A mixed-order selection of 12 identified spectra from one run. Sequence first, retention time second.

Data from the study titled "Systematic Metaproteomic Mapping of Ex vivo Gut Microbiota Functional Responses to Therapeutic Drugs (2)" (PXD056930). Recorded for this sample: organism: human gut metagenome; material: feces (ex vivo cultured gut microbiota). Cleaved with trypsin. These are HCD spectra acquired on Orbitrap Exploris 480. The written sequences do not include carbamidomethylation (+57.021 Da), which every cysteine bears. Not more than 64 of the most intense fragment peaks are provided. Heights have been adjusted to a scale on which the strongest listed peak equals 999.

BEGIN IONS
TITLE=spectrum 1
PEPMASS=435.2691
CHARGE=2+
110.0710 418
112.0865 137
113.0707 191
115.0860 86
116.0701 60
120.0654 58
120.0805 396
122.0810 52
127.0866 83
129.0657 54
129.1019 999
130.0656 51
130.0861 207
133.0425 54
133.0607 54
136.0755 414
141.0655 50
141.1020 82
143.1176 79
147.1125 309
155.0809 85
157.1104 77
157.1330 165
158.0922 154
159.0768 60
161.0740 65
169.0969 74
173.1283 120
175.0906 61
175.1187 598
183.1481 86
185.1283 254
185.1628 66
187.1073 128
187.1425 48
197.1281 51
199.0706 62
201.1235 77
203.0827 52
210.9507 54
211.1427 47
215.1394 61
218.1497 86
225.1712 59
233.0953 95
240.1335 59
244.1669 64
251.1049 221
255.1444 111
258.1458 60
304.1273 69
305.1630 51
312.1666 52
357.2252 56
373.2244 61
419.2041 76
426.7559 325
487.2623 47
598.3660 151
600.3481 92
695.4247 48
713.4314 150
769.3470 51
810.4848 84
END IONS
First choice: RLLASGPR (99%)
Marked peaks:
112.0865 imm(R-NH3)
157.1104 y1-H2O
158.0922 y1-NH3
175.1187 y1
255.1444 y2-NH3
312.1666 y3-NH3
357.2252 y7^2
426.7559 prec-NH3^2
487.2623 y5
598.3660 b6
600.3481 y6
695.4247 b7
713.4314 y7
Recorded at 12.7 min

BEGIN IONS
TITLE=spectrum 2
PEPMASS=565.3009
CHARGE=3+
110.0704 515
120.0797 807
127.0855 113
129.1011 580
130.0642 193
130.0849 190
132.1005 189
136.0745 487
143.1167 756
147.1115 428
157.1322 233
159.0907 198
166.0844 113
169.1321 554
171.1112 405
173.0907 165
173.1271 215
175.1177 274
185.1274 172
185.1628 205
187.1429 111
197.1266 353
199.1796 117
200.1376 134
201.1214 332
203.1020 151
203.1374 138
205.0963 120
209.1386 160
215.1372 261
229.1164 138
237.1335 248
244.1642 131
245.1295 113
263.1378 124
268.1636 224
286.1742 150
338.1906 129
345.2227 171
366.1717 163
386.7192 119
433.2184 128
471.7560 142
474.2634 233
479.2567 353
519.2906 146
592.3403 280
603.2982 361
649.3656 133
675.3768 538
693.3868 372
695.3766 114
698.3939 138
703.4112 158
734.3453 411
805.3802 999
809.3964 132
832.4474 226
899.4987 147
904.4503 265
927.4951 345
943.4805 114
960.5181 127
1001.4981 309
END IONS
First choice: HVELLTPVAMEEGLR (99%)
Marked peaks:
110.0704 imm(H)
175.1177 y1
209.1386 a2
237.1335 b2
268.1636 int. PVA
338.1906 b6-H2O^2
345.2227 y3
366.1717 b3
386.7192 b7-H2O^2
474.2634 y4
479.2567 b4
592.3403 b5
603.2982 y5
675.3768 b6-H2O
693.3868 b6
734.3453 y6
805.3802 y7
904.4503 y8
1001.4981 y9
Recorded at 42.6 min

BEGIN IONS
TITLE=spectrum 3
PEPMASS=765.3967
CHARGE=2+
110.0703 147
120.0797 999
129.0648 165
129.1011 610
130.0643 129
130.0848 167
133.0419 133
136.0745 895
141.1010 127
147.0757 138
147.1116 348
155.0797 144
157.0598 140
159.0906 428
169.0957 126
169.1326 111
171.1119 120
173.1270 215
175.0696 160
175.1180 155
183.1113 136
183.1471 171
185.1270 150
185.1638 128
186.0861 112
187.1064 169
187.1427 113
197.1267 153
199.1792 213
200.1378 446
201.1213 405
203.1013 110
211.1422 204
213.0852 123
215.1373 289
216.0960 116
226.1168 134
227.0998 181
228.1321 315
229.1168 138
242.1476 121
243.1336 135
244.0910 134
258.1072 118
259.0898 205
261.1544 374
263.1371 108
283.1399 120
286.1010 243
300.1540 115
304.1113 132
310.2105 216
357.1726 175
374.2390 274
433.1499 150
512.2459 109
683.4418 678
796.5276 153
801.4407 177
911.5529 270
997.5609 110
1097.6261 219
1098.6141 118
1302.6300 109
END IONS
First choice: SSEEWDIPLVIGGK (99%)
Marked peaks:
129.1011 y1-H2O
130.0848 y1-NH3
147.0757 a2
147.1116 y1
157.0598 b2-H2O
159.0906 imm(W)
175.0696 b2
187.1064 y2-NH3
228.1321 int. IGG
261.1544 y3
286.1010 b3-H2O
304.1113 b3
310.2105 int. PLV
374.2390 y4
433.1499 b4
512.2459 int. WDIP
683.4418 y7
796.5276 y8
911.5529 y9
1097.6261 y10
Recorded at 49.2 min

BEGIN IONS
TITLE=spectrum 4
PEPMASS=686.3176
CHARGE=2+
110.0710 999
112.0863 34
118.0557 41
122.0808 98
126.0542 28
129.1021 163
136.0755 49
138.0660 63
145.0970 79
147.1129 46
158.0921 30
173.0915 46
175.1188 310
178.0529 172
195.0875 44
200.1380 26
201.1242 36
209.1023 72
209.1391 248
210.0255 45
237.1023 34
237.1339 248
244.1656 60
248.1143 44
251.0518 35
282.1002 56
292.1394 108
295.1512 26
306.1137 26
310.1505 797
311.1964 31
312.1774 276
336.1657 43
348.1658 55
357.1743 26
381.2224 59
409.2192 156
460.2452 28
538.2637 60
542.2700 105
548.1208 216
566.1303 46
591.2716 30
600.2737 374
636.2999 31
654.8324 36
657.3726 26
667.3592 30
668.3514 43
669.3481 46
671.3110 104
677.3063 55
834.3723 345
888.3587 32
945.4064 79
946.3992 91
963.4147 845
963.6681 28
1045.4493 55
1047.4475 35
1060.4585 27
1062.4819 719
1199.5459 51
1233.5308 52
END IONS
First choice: TAHVEYETEHR (99%)
Marked peaks:
110.0710 imm(H)
112.0863 imm(R-NH3)
136.0755 imm(Y)
145.0970 a2
158.0921 y1-NH3
173.0915 b2
175.1188 y1
209.1023 int. AH
209.1391 int. HV-CO
237.1339 int. HV
292.1394 b3-H2O
295.1512 y2-NH3
310.1505 b3
312.1774 y2
381.2224 a4
409.2192 b4
538.2637 b5
542.2700 y4
591.2716 y9-H2O^2
600.2737 y9^2
671.3110 y5
677.3063 prec-H2O^2
834.3723 y6
945.4064 y7-H2O
963.4147 y7
1045.4493 y8-NH3
1060.4585 b9
1062.4819 y8
1199.5459 y9
Recorded at 9.9 min

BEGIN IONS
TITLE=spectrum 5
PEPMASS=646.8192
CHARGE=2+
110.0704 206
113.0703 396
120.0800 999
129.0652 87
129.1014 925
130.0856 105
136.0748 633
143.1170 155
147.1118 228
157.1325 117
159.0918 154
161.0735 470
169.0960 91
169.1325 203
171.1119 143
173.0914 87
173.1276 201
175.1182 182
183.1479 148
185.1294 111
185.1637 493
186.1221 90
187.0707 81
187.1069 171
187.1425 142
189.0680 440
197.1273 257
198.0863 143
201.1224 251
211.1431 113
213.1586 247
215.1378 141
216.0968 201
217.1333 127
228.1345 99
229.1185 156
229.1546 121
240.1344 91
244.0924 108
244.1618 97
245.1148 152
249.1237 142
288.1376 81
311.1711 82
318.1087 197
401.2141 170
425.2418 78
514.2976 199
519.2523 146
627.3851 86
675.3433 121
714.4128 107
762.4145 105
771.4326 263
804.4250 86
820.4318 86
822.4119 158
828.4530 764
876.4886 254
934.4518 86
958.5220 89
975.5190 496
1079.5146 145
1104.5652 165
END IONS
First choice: GMEFGGSILRPE (99%)
Marked peaks:
120.0800 imm(F)
161.0735 a2
189.0680 b2
245.1148 y2
318.1087 b3
401.2141 y3
514.2976 y4
627.3851 y5
714.4128 y6
771.4326 y7
828.4530 y8
975.5190 y9
1104.5652 y10
Recorded at 38.5 min

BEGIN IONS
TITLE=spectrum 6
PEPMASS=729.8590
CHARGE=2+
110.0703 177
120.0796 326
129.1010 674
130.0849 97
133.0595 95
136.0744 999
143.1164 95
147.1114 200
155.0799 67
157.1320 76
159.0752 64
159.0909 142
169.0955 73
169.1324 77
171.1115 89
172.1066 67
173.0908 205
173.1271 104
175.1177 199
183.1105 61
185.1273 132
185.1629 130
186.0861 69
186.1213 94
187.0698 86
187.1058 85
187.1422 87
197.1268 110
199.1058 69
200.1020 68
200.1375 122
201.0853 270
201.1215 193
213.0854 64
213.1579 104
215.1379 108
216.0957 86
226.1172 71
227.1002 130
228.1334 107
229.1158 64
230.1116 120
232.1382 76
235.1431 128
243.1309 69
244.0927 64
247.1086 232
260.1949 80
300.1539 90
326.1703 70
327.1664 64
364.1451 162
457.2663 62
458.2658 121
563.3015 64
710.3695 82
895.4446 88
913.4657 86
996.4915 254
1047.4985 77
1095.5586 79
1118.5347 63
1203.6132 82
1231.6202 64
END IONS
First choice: AEYVTNAFSTDIK (99%)
Marked peaks:
120.0796 imm(F)
129.1010 y1-H2O
130.0849 y1-NH3
136.0744 imm(Y)
147.1114 y1
173.0908 a2
201.0853 b2
260.1949 y2
364.1451 b3
563.3015 y5
710.3695 y6
895.4446 y8
996.4915 y9
1095.5586 y10
Recorded at 33.7 min

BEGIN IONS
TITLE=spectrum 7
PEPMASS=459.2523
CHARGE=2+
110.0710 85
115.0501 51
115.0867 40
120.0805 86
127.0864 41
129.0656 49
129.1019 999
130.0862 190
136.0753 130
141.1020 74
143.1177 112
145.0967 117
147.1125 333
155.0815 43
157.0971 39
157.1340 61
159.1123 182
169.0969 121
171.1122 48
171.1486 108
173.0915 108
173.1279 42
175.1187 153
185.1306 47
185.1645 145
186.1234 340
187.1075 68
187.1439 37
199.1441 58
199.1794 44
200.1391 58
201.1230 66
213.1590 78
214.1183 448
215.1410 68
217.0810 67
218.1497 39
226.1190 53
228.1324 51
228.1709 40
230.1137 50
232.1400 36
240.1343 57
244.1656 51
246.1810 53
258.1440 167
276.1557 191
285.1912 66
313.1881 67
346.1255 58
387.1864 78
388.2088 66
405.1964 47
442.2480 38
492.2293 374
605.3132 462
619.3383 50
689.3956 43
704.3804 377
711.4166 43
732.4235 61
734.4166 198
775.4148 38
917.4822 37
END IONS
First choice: GGVVISEEK (99%)
Marked peaks:
115.0501 b2
129.1019 y1-H2O
130.0862 y1-NH3
147.1125 y1
157.0971 int. GV
171.1486 int. VV-CO
173.1279 int. IS-CO
185.1645 int. VI-CO
186.1234 a3
199.1441 int. VV
201.1230 int. IS
213.1590 int. VI
214.1183 b3
217.0810 int. SE
258.1440 y2-H2O
276.1557 y2
285.1912 a4
313.1881 b4
346.1255 int. SEE
387.1864 y3-H2O
405.1964 y3
492.2293 y4
605.3132 y5
704.3804 y6
Recorded at 14.6 min

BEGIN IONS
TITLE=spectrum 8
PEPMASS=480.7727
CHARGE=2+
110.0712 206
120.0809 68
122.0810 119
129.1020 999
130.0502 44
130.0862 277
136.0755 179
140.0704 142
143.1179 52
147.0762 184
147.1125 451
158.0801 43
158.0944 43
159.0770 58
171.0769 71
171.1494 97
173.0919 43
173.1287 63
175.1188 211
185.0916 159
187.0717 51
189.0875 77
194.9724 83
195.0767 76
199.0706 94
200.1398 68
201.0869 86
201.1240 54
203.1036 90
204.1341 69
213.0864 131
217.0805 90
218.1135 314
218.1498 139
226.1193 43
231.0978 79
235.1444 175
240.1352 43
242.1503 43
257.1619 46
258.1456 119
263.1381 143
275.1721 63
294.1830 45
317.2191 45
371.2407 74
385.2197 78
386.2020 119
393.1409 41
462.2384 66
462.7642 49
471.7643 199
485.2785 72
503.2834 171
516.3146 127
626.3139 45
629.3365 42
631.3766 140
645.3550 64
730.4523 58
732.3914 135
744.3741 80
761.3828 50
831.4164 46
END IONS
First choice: ETVKGEVAK (99%)
Marked peaks:
129.1020 y1-H2O
130.0862 y1-NH3
147.1125 y1
200.1398 y2-H2O
201.1240 y2-NH3
203.1036 a2
213.0864 b2-H2O
218.1498 y2
231.0978 b2
258.1456 b5^2
317.2191 y3
471.7643 prec-H2O^2
485.2785 y5-H2O
503.2834 y5
626.3139 b6-H2O
631.3766 y6
730.4523 y7
Recorded at 5.9 min

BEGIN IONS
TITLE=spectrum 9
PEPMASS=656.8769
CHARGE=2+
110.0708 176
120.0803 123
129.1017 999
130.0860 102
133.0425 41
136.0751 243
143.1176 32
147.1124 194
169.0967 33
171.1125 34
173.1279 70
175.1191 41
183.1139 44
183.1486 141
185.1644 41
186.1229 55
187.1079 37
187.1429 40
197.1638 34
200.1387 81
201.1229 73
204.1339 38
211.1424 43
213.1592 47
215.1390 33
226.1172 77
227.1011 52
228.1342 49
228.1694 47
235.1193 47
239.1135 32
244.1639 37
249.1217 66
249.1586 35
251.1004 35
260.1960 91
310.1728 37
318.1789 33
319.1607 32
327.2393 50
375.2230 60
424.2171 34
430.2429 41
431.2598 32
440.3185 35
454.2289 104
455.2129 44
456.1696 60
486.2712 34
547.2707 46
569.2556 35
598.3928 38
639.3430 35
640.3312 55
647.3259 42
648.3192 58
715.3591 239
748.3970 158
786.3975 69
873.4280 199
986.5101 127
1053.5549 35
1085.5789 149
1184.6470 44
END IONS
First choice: KVVISAPAGN[Deamidated]DLK (95%)
Marked peaks:
129.1017 y1-H2O
130.0860 y1-NH3
147.1124 y1
211.1424 b2-NH3
226.1172 int. PAG
228.1694 b2
260.1960 y2
327.2393 b3
375.2230 y3
440.3185 b4
456.1696 int. PAGN[Deamidated]D
547.2707 y5
569.2556 int. PAGN[Deamidated]DL
598.3928 b6
715.3591 y7
786.3975 y8
873.4280 y9
986.5101 y10
1053.5549 b11
1085.5789 y11
1184.6470 y12
Recorded at 22.1 min

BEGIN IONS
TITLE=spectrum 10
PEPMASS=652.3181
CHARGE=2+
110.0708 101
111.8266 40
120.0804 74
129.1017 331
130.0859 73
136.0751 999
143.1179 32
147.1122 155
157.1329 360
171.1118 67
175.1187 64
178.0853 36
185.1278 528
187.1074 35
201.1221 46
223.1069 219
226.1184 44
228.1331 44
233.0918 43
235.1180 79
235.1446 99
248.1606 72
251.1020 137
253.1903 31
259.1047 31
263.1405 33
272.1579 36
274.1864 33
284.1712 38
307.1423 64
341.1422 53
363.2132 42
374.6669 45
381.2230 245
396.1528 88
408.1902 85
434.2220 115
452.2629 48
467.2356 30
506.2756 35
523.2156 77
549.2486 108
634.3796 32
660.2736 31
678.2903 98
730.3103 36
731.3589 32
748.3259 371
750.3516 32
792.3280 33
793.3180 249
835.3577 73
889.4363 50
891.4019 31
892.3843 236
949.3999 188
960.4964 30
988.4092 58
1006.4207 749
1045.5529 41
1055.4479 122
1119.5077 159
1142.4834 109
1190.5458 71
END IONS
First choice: IAIGGGSPQDTCK (90%); LAIGGGSPQDTCK (10%)
Mass alone cannot separate the I and L versions.
Marked peaks under the best match:
129.1017 y1-H2O
130.0859 y1-NH3
143.1179 int. IG-CO
147.1122 y1
157.1329 a2
171.1118 int. IG
185.1278 b2
226.1184 int. PQ
228.1331 int. IGG
259.1047 int. GGGS
307.1423 y2
341.1422 int. PQD
374.6669 y6^2
408.1902 y3
523.2156 y4
730.3103 y6-H2O
748.3259 y6
835.3577 y7
892.3843 y8
949.3999 y9
988.4092 y10-H2O
1006.4207 y10
1119.5077 y11
1190.5458 y12
Recorded at 16.9 min

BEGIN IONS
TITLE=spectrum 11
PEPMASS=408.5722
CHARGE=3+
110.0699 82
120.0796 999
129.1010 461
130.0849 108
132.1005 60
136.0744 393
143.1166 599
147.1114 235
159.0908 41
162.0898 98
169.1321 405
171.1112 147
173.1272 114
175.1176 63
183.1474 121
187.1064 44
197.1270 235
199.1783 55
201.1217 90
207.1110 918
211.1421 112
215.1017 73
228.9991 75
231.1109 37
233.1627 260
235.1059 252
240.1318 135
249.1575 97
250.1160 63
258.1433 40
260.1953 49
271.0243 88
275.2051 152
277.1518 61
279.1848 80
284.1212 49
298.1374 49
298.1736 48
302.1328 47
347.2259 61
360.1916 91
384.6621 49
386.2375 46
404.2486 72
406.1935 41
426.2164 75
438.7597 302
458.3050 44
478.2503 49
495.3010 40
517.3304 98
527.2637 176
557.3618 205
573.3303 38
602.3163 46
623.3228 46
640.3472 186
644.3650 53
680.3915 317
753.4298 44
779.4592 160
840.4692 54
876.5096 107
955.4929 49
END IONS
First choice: SFLPVYLEKK (99%)
Marked peaks:
120.0796 imm(F)
129.1010 y1-H2O
130.0849 y1-NH3
136.0744 imm(Y)
147.1114 y1
169.1321 int. PV-CO
183.1474 int. LP-CO
197.1270 int. PV
207.1110 a2
211.1421 int. LP
235.1059 b2
240.1318 int. EK-H2O
249.1575 int. YL-CO
258.1433 int. EK
275.2051 y2
277.1518 int. YL
360.1916 int. PVY
386.2375 y3-H2O
404.2486 y3
406.1935 int. YLE
438.7597 y7^2
495.3010 y8^2
517.3304 y4
602.3163 int. PVYLE
680.3915 y5
779.4592 y6
876.5096 y7
Recorded at 36.3 min

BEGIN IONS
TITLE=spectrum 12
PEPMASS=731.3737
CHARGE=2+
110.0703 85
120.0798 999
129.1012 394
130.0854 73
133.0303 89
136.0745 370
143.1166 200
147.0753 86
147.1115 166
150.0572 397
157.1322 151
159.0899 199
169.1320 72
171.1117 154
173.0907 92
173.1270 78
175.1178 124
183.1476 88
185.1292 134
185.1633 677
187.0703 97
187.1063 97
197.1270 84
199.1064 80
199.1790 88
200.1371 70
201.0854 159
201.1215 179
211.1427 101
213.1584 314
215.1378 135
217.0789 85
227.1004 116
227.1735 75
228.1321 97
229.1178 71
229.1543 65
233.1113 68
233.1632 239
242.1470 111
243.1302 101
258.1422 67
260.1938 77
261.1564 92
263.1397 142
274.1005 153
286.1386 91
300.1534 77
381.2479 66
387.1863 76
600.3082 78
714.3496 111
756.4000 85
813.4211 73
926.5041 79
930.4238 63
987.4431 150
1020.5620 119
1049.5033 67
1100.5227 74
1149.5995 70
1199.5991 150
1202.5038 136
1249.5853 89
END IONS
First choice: VLNDKWGITDGLM (99%)
Marked peaks:
150.0572 y1
159.0899 imm(W)
185.1633 a2
213.1584 b2
263.1397 y2
274.1005 int. TDG
286.1386 int. DGL
387.1863 int. GITD
600.3082 b11^2
756.4000 b6
813.4211 b7
926.5041 b8
1199.5991 b11
1249.5853 y11
Recorded at 46.0 min